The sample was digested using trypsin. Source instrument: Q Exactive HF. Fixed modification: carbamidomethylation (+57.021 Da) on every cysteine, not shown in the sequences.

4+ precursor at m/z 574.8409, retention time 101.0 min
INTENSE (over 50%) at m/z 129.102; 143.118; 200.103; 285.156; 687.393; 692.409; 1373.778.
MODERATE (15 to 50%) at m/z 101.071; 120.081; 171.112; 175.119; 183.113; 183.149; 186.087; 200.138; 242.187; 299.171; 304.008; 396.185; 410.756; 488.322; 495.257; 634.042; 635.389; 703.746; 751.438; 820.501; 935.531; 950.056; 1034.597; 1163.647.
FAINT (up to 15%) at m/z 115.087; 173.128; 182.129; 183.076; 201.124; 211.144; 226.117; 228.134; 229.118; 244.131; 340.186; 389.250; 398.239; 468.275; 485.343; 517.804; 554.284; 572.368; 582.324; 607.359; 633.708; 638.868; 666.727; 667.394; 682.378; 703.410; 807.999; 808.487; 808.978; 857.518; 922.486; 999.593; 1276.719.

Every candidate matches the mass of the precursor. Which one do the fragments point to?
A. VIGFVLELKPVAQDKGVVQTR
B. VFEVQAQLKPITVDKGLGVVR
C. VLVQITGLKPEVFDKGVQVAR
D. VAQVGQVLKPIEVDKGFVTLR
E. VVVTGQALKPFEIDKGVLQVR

Answer D: VAQVGQVLKPIEVDKGFVTLR.

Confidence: confident
Annotated peaks: y1 175.119, y3 389.250, y4 488.322, y5 635.389, y6 692.409, y7 820.501, y7++ 410.756, y8 935.531, y8++ 468.275, y9 1034.597, y9++ 517.804, y10 1163.647, y10++ 582.324, y11 1276.719, y11++ 638.868, y12 1373.778, y12++ 687.393, y13++ 751.438, y15++ 857.518, y17++ 950.056, y17+++ 633.708, y18++ 999.593, y18+++ 666.727, b2 171.112, b3 299.171, b4 398.239, a2 143.118, int(VT-CO) 173.128, int(VT-H2O) 183.113, int(PI-CO) 183.149, int(GQ) 186.087, int(AQ) 200.103, int(QV-CO) 200.138, int(VT) 201.124, int(PI) 211.144, int(QV) 228.134, int(EV) 229.118, int(LK) 242.187, int(DK) 244.131, int(QVG) 285.156, int(PIE) 340.186, int(PIEVD) 554.284, int(PIEVDK) 682.378, imm(Q) 101.071, imm(F) 120.081, y17+++ iso1 634.042